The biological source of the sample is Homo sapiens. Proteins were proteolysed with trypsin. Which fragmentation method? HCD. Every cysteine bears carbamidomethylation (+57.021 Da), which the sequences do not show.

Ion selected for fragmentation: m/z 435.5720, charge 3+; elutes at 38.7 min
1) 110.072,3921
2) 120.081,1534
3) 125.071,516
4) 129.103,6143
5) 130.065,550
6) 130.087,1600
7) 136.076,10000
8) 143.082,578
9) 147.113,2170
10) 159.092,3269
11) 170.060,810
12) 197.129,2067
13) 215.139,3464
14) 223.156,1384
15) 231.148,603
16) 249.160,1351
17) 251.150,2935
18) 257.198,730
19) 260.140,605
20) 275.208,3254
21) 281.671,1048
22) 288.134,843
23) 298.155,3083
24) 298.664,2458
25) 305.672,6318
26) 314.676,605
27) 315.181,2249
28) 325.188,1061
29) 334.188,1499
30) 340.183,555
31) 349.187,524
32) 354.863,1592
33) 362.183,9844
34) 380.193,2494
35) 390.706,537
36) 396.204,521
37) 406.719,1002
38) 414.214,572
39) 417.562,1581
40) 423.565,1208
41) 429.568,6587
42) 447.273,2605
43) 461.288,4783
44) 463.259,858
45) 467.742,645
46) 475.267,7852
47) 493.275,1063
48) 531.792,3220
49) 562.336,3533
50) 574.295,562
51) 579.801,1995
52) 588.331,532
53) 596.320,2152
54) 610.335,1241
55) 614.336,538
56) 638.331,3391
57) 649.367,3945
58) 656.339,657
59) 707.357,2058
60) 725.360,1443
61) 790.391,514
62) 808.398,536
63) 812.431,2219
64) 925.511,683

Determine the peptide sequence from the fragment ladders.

With a charge of 3+, the precursor at m/z 435.5720 amounts to 1303.694 Da as a neutral molecule.

y series from the C-terminal end, starting value H2O + H+ (19.018):
y1 147.113: +128.095 = K
y2 275.208: +128.095 = K
y3 461.288: +186.080 = W
y4 562.336: +101.048 = T
y5 649.367: +87.031 = S
y6 812.431: +163.064 = Y
y7 925.511: +113.080 = L/I
From the final y ion to the whole peptide (MH+): 379.19 = a gap, left open

Reading from the N-terminal end, the b series starts at a proton (1.007):
b? 380.193: +379.186 = a gap, left open
b? 493.275: +113.082 = L/I
b? 656.339: +163.064 = Y

What the steps support is <gap 379.186>LYSTWKK; they leave the rest open. Each L may be isoleucine.

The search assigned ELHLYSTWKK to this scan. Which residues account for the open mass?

The gap of 379.186 is ELH, calculated 379.186.
Its calculated mass is 1303.692 Da, and the precursor gives 1303.694.

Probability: 0.99
Annotated peaks: 147.113 y1, 275.208 y2, 461.288 y3, 231.148 y3^2+, 562.336 y4, 281.671 y4^2+, 649.367 y5, 325.188 y5^2+, 812.431 y6, 406.719 y6^2+, 925.511 y7, 463.259 y7^2+, 531.792 y8^2+, 354.863 y8^3+, 588.331 y9^2+, 380.193 b3, 493.275 b4, 656.339 b5, 579.801 b9^2+, 129.103 y1-H2O, 130.087 y1-NH3, 257.198 y2-H2O, 362.183 b3-H2O, 475.267 b4-H2O, 638.331 b5-H2O, 725.360 b6-H2O, 215.139 a2, 429.568 prec-H2O^3+, 223.156 int LH-CO, 251.150 int LH, 260.140 int TW-CO, 288.134 int TW, 315.181 int WK, 414.214 int HLY, 110.072 H immonium, 136.076 Y immonium, 159.092 W immonium